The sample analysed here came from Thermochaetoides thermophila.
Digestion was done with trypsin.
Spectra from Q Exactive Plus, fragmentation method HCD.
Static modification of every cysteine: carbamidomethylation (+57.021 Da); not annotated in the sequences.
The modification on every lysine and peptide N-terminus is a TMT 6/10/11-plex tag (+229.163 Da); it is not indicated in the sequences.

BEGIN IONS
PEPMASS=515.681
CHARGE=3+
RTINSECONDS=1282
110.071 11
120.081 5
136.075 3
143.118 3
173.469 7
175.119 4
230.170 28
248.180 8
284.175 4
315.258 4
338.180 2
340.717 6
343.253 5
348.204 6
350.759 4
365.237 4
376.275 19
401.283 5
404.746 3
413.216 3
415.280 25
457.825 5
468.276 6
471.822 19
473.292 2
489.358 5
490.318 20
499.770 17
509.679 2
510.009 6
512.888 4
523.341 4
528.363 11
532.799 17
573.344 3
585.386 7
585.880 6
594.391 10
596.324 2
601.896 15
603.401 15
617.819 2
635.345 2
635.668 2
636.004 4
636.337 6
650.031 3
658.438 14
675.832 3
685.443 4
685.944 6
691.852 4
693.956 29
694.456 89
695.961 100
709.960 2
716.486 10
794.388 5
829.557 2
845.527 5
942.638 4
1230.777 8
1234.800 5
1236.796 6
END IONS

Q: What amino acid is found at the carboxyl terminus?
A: Lysine, written K.

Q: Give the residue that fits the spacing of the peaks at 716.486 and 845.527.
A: The interval measures 129.041 and matches glutamate (E), residue mass 129.043.

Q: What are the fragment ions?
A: 376.28 = y1; 490.32 = y2; 603.40 = y3; 716.49 = y4; 845.53 = y5; 601.90 = y6^2; 343.25 = b1; 350.76 = b2^2; 829.56 = b3; 415.28 = b3^2; 942.64 = b4; 471.82 = b4^2; 528.36 = b5^2; 585.39 = b6^2; 473.29 = y2-17; 315.26 = a1; 509.68 = p-18^3; 510.01 = p-17^3; 230.17 = tag ion

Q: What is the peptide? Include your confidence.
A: IKELINK - very high